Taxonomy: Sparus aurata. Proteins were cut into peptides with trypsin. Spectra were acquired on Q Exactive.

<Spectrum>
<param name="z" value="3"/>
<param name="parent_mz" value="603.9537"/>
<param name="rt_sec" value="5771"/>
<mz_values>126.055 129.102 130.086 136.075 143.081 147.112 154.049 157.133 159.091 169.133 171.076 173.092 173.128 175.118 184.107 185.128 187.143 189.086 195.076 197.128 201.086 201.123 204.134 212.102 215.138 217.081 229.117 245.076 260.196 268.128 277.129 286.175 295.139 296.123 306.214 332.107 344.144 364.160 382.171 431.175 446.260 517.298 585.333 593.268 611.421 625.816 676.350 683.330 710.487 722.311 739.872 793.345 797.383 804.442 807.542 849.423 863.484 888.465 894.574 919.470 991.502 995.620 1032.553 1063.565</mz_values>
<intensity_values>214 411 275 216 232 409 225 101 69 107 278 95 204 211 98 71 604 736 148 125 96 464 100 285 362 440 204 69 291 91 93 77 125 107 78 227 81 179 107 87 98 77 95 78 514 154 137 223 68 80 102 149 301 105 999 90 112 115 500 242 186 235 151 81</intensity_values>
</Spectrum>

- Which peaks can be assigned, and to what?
  a2 (189.086); b2 (217.081); y1-H2O (129.102); y1 (147.112); y14²⁺ (797.383); y2 (260.196); y1-NH3 (130.086); y8 (919.470); b3 (332.107); y12²⁺ (683.330); y11²⁺ (625.816); y9 (1032.553); y6 (676.350); y7 (804.442); y13²⁺ (739.872); y4 (446.260); internal DLDS (431.175); internal DLD (344.144)

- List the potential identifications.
  SEDLDSMIDKTEGEIK, probability 99%